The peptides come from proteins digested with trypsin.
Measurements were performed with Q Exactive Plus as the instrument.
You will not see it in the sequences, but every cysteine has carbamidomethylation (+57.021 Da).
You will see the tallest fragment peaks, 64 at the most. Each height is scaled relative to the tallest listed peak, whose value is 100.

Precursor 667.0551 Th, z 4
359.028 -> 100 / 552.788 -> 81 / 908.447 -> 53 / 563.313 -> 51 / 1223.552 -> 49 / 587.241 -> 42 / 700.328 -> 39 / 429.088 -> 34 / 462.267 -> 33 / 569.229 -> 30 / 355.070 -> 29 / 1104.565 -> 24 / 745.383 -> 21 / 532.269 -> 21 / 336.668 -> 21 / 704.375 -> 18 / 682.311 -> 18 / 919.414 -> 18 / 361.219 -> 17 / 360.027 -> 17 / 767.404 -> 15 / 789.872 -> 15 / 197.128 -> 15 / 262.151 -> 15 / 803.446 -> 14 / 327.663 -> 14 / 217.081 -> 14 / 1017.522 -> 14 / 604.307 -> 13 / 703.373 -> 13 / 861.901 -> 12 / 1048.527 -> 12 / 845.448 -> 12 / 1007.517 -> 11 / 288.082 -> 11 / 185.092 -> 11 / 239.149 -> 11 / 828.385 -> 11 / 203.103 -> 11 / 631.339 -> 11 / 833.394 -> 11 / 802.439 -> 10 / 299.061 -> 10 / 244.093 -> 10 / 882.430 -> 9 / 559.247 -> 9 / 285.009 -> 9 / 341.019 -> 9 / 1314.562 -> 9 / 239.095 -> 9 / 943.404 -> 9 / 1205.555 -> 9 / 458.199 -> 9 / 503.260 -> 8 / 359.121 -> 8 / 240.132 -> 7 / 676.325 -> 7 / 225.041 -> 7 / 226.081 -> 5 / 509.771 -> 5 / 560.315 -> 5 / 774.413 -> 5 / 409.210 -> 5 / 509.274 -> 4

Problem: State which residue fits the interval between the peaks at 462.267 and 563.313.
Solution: For a gap of 101.046, the match is threonine (T), with residue mass 101.048.

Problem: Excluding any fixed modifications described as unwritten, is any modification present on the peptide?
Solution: Yes. Modification entry: deamidation on N8.

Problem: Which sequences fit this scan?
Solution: EGRDEIQN[Deamidated]GDAQKPEDDGFTTVSR
Estimated confidence: 99%
Not ruled out: none in contention

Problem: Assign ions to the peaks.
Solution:
m/z 244.093: internal GDA
m/z 262.151: y2
m/z 288.082: internal N[Deamidated]GD
m/z 359.121: internal N[Deamidated]GDA
m/z 361.219: y3
m/z 458.199: b4
m/z 462.267: y4
m/z 559.247: a5
m/z 563.313: y5
m/z 569.229: b5-H2O
m/z 587.241: b5
m/z 676.325: y12²⁺
m/z 682.311: b6-H2O
m/z 700.328: b6
m/z 767.404: y7
m/z 828.385: b7
m/z 833.394: y15²⁺
m/z 861.901: y16²⁺
m/z 882.430: y8
m/z 919.414: y17²⁺
m/z 943.404: b8
m/z 1223.552: y11
m/z 1314.562: b12

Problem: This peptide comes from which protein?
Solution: Putative eukaryotic initiation factor-3 subunit 10 (TGGT1_201680, S7WB14), residues 1006 to 1029.

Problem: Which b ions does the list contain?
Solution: b4, b5, b6, b7, b8 and b12.